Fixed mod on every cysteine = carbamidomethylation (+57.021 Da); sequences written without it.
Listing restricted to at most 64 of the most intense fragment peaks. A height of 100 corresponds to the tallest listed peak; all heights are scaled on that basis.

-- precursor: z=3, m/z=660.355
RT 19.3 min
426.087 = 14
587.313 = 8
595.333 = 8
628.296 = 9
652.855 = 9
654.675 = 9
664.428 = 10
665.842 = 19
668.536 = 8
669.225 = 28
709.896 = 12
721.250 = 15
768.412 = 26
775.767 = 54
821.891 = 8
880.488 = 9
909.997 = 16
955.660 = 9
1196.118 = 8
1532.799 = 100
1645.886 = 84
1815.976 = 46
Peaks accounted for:
| m/z | ion |
|---|---|
| 595.333 | y11^2 |
| 1532.799 | y14 |
| 1645.886 | y15 |
| 1815.976 | y17 |
| 654.675 | precursor-17^3 |
Candidates, best first:
1. YGLIDLDVTTKDGRPTSK	90%
Chemical formula: C86H143N23O30
Monoisotopic mass: 1978.0371 Da
Explained intensity: 48%
Order taken from the database: G2-L3, D5-D7, V8-K18

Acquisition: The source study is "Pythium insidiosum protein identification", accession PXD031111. Taxon: Pythium sp. PV So7. Experimental condition: strain: Pi-S; material: cell-free culture filtrate; medium: Sabouraud dextrose broth; time: 7 days; treatment: 37 °C (body temperature). Peptides were generated by digestion with trypsin. Recorded on Bruker Daltonics micrOTOF series.